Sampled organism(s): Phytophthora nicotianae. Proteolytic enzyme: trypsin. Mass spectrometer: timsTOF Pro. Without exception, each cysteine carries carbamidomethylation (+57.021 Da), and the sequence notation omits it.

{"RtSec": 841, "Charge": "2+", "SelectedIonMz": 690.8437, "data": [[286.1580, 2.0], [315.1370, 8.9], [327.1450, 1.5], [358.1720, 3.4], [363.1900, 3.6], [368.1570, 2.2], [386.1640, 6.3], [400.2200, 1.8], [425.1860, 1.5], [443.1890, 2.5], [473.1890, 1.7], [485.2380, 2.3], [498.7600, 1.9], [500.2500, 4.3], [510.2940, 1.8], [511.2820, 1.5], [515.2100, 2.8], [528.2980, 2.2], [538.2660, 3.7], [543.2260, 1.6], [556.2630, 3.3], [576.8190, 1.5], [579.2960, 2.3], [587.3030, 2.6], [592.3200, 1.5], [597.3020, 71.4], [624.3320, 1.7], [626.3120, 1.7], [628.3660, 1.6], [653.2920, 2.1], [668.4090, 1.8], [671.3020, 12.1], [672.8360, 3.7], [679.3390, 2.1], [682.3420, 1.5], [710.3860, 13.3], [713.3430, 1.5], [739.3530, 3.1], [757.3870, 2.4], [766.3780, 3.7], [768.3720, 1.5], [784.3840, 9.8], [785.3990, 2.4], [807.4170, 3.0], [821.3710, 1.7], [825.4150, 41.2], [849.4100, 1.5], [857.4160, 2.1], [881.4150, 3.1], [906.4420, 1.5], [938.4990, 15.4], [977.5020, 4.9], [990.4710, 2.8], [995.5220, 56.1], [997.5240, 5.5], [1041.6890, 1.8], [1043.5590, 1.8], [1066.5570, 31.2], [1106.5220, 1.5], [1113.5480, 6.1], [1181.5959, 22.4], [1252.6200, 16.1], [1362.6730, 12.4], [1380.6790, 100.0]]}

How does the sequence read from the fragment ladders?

A neutral mass of 1379.673 Da follows from the precursor at m/z 690.8437 with charge 2+.

y ladder, starting at 19.018 for water plus a proton, read from the C-terminus:
y? 363.1900: +344.1722 = an unassigned stretch
y? 500.2500: +137.0600 = H
y? 597.3020: +97.0520 = P
y? 710.3860: +113.0840 = L/I
y? 825.4150: +115.0290 = D
y? 938.4990: +113.0840 = L/I
y? 995.5220: +57.0230 = G
y? 1066.5570: +71.0350 = A
y? 1181.5959: +115.0389 = D
y? 1252.6200: +71.0241 = A
MH+ minus the last y ion: 128.06 = tentatively Q, or A + G, order unknown

b ions, from the N-terminus, starting at a proton (1.007):
b? 386.1640: +385.1567 = an unassigned stretch
b? 443.1890: +57.0250 = G
b? 671.3020: +228.1130 = tentatively D + L/I, or E + V, or M + P, order unknown
b? 784.3840: +113.0820 = L/I

From these steps alone: <128.06>ADAGLDLPH<344.1722>. Each L may be isoleucine.

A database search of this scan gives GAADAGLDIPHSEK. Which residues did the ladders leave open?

- GA: calculated 128.059, observed 128.06
- SEK: calculated 344.170, observed 344.1722
The peptide's calculated mass is 1379.668 Da.

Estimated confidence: secure, 99%
Marked peaks: a(5) 358.1720, y(3) 363.1900, b(5)-H2O 368.1570, b(5) 386.1640, b(6)-H2O 425.1860, b(6) 443.1890, y(4) 500.2500, b(7)-H2O 538.2660, y(5)-H2O 579.2960, y(5) 597.3020, b(8)-H2O 653.2920, b(8) 671.3020, y(6) 710.3860, b(9)-H2O 766.3780, b(9) 784.3840, y(7) 825.4150, y(8) 938.4990, y(9)-H2O 977.5020, y(9) 995.5220, y(10) 1066.5570, y(11) 1181.5959, y(12) 1252.6200, p 1380.6790